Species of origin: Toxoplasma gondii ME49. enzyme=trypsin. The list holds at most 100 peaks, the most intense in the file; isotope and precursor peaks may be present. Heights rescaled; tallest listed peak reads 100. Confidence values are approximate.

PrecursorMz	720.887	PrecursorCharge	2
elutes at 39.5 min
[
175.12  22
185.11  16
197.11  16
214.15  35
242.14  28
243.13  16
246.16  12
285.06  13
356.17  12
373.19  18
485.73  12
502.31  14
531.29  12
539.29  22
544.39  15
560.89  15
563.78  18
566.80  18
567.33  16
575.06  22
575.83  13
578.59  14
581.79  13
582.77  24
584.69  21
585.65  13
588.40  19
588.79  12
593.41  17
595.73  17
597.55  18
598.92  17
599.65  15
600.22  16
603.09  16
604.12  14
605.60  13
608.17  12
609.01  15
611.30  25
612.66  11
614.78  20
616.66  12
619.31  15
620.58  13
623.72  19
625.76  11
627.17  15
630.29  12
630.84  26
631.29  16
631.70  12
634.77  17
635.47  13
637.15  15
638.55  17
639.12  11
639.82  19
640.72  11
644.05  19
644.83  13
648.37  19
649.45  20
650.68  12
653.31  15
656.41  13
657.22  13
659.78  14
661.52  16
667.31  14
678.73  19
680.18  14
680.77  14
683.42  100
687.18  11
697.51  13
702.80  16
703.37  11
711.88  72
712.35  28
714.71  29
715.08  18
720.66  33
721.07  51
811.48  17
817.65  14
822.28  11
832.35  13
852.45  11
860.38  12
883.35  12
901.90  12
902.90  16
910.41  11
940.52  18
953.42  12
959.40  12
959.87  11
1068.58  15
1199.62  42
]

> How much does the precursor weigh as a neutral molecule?
(m/z − 1.00728) × 2 = 1439.759 Da.

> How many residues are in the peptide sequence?
The peptide has 12 residues.

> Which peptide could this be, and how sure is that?
1. QLMQEQPLQVAR [99%]

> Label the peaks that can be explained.
683.42: y6, 711.88: precursor-18^2+, 1199.62: y10, 175.12: y1, 373.19: b3, 940.52: y8, 811.48: y7, 1068.58: y9, 630.29: b5, 246.16: y2

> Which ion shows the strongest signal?
The ion at m/z 683.42 is y6, corresponding to the last 6 residues (PLQVAR), charge 1+.

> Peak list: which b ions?
b3 and b5.

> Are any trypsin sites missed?
No.

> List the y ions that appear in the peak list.
y1, y2, y6, y7, y8, y9 and y10.